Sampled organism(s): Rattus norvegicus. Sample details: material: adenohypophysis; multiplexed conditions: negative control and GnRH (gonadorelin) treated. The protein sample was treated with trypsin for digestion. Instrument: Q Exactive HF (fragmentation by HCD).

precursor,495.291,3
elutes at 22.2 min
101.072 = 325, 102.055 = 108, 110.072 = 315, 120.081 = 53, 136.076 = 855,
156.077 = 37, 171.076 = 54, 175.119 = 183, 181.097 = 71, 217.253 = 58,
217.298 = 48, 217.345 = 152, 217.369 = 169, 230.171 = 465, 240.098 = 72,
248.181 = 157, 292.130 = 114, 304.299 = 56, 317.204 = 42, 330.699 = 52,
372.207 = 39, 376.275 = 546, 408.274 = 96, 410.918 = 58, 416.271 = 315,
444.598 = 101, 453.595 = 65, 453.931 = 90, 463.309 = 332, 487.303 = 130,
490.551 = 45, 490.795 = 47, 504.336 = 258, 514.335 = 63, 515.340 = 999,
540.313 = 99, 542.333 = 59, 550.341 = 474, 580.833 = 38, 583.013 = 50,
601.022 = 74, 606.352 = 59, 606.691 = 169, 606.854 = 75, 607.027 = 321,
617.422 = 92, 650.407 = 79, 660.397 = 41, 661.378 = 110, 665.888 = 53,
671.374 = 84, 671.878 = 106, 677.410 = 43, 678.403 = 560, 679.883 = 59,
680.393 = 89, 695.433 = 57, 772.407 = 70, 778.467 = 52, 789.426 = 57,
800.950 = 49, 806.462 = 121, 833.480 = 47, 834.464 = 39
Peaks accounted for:
ion	m/z
y1 +K[TMT6plex]	376.275
y2 +S	463.309
y3 +S	550.341
b1 +[TMT6plex]-S	317.204
b2 +V	416.271
b3 +V	515.340
b4 +Y	678.403
b5 +Q	806.462
y4-NH3	661.378
y4-H2O^2	330.699
b4-H2O	660.397
a4	650.407
a5	778.467
int. YQ	292.130
immonium Q	101.072
immonium Y	136.076
cleaved tag	230.171
Top candidate: [TMT6plex]-SVVYQQSSK[TMT6plex]
Posterior probability: 99%
Competing matches: none
Mods: a TMT 6/10/11-plex tag on the N-terminus and a TMT 6/10/11-plex tag on K9 | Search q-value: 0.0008 | From protein: Ubiquitin carboxyl-terminal hydrolase 10 (Usp10, Q3KR59) | Protein's organism: Rattus norvegicus | Order not fixed by the main ion series: none